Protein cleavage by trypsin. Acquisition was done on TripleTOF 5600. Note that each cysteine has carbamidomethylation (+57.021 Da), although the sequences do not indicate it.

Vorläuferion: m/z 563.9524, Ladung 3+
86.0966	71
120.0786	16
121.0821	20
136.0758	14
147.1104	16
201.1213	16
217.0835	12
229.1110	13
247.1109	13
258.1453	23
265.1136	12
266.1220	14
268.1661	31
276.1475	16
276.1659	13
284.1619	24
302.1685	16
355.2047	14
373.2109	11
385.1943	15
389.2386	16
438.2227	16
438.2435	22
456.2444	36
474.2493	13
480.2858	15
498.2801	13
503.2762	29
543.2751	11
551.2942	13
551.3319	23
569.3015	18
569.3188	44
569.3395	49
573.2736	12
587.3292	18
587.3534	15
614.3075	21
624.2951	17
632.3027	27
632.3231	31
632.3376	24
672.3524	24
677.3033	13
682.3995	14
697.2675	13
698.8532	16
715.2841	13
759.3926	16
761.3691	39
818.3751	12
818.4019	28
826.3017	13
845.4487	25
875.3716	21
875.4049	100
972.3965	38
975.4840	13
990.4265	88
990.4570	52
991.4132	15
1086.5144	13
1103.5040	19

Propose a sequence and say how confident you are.
* TSLATILDGGEENLEK | 99%

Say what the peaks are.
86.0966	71 imm L/I
120.0786	16 ?
121.0821	20 ?
136.0758	14 ?
147.1104	16 y1
201.1213	16 internal SL
217.0835	12 ?
229.1110	13 ?
247.1109	13 ?
258.1453	23 y2-18
265.1136	12 ?
266.1220	14 ?
268.1661	31 ?
276.1475	16 ?
276.1659	13 ?
284.1619	24 b3-18
302.1685	16 b3
355.2047	14 ?
373.2109	11 b4
385.1943	15 ?
389.2386	16 y3
438.2227	16 ?
438.2435	22 ?
456.2444	36 b5-18
474.2493	13 b5
480.2858	15 ?
498.2801	13 ?
503.2762	29 y4
543.2751	11 ?
551.2942	13 ?
551.3319	23 ?
569.3015	18 ?
569.3188	44 ?
569.3395	49 b6-18
573.2736	12 ?
587.3292	18 b6
587.3534	15 ?
614.3075	21 y5-18
624.2951	17 ?
632.3027	27 ?
632.3231	31 y5
632.3376	24 ?
672.3524	24 ?
677.3033	13 ?
682.3995	14 b7-18
697.2675	13 ?
698.8532	16 ?
715.2841	13 ?
759.3926	16 ?
761.3691	39 y6
818.3751	12 ?
818.4019	28 y7
826.3017	13 ?
845.4487	25 ?
875.3716	21 ?
875.4049	100 y8
972.3965	38 ?
975.4840	13 ?
990.4265	88 y9
990.4570	52 ?
991.4132	15 ?
1086.5144	13 y10-17
1103.5040	19 y10

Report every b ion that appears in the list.
b3, b4, b5 and b6.

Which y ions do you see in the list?
y1, y3, y4, y5, y6, y7, y8, y9 and y10.